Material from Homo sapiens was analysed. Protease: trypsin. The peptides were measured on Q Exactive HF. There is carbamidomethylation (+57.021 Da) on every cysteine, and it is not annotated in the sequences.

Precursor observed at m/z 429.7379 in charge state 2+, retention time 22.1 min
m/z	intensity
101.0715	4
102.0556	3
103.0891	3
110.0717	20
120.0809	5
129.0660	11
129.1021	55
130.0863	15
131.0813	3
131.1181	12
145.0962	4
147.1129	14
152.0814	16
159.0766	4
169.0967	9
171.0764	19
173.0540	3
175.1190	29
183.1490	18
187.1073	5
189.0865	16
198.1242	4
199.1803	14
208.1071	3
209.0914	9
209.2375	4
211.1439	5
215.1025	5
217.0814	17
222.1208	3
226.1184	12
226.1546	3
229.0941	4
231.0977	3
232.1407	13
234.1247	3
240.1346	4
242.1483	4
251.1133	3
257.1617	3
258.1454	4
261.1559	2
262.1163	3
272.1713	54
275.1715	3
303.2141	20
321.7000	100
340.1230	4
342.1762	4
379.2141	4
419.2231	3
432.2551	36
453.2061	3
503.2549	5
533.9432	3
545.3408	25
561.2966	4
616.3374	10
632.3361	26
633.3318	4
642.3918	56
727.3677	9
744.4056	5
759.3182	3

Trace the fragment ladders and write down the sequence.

The neutral mass calculated from the precursor m/z 429.7379 and charge 2+ is 857.461 Da.

Series: y; read from: C-terminus; start: water plus a proton (19.018):
y1 175.1190: +156.1012 = R
y2 303.2141: +128.0951 = K
y3 432.2551: +129.0410 = E
y4 545.3408: +113.0857 = L/I
y5 642.3918: +97.0510 = P
From the last y ion to the whole peptide (MH+): 216.08 = tentatively D + T, or E + S, order unknown

That gives <216.08>PLEKR; these steps do not settle the rest. L = Leu or Ile.

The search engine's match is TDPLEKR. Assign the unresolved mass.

216.08 Da is TD, whose residues add up to 216.075.
Peptide mass: 857.461 Da (calculated).

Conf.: confident, 99%
Identified fragments:
| m/z | ion |
|---|---|
| 102.06 | E immonium |
| 175.12 | y1 |
| 189.09 | a2 |
| 217.08 | b2 |
| 303.21 | y2 |
| 321.70 | y5++ |
| 379.21 | y6++ |
| 432.26 | y3 |
| 545.34 | y4 |
| 642.39 | y5 |